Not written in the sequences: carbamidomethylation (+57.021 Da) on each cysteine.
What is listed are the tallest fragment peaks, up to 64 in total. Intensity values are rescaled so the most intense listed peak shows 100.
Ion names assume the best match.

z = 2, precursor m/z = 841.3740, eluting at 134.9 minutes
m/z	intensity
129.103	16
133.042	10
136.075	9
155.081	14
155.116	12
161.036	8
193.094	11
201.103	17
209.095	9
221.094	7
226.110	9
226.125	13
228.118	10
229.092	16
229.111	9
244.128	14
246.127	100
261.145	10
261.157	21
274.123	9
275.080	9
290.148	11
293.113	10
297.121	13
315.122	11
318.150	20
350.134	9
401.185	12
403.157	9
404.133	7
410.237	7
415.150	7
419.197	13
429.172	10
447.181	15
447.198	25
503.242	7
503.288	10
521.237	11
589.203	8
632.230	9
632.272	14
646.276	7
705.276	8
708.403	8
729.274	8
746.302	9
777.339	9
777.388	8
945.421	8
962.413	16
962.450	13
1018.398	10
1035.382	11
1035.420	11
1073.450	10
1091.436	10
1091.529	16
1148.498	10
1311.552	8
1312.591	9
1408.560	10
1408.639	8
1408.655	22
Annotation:
261.157	y2 +NK
503.288	y4 +EI
962.450	y8
1091.529	y9 +E
1311.552	y11 +GY
1408.639	y12 +P
274.123	b2 +CL
777.339	b7
129.103	y1-H2O
244.128	y2-NH3
646.276	y5-NH3
945.421	y8-NH3
1073.450	y9-H2O
133.042	a1
246.127	a2
318.150	internal PGY
350.134	internal GYE
404.133	internal NCE
429.172	internal EGQN
447.198	internal PGYE
632.272	internal PGYEGQ
136.075	immonium Y
Putative IDs:
- CLPGYEGQNCEINK [secure, 99%]
PTMs: only the fixed ones; Formula: C69H108N20O25S2; Theoretical neutral mass: 1680.7236 Da; Measured neutral mass: 1680.733 Da; Order not fixed by the main ion series: C1-L2, G4-Y5, Q8-C10, E11-I12, N13-K14

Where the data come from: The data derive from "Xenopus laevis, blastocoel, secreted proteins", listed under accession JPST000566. Sample: Xenopus laevis. Proteins were digested with trypsin.